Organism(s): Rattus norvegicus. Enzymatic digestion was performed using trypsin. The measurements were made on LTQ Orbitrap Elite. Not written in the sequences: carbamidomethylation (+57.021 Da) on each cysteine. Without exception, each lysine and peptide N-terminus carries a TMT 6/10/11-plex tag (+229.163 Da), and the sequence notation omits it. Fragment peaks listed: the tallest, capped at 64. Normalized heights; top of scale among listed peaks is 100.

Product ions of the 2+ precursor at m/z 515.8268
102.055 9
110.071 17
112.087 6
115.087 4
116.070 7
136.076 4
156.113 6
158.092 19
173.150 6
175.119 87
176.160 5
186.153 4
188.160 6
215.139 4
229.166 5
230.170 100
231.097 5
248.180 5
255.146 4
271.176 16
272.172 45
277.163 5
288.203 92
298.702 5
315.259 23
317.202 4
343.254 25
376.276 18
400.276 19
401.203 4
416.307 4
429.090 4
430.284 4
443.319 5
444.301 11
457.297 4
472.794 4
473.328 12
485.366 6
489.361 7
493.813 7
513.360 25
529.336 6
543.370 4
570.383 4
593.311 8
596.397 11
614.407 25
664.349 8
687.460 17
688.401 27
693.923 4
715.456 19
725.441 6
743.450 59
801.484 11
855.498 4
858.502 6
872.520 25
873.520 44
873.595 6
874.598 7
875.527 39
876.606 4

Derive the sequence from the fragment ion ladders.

The precursor has m/z 515.8268 and charge 2+, which gives a neutral mass of 1029.639 Da.

y series, C-terminal residue first, counted from water plus a proton (19.018):
y1 175.119: +156.101 = R
y2 288.203: +113.084 = L/I
y(n) 688.401: +400.198 = a gap (residues unknown)
Gap between the last y ion and the whole peptide (MH+): 342.25 = L/I with the terminal +229.16

The b ions, taken from the N-terminus, build up from a proton (1.007):
b1 343.254: +342.247 = L/I with the terminal +229.16
b2 400.276: +57.022 = G
b3 513.360: +113.084 = L/I
b4 614.407: +101.047 = T
b5 743.450: +129.043 = E
What is left from the last b ion to MH+ less water: 269.19 = a gap consistent with L/I + R

The peptide in the match is LGLTEIR, at 1029.639 Da by calculation. The ladders do not distinguish L from I.

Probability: 98%
Explained peaks: 102.055 [immonium E], 112.087 [immonium R-NH3], 158.092 [y1-NH3], 175.119 [y1], 215.139 [int LT], 230.170 [intact tag], 231.097 [int TE], 271.176 [y2-NH3], 288.203 [y2], 315.259 [a1], 343.254 [b1], 400.276 [b2], 401.203 [int GLTE], 485.366 [a3], 513.360 [b3], 596.397 [b4-H2O], 614.407 [b4], 688.401 [y6], 715.456 [a5], 725.441 [b5-H2O], 743.450 [b5]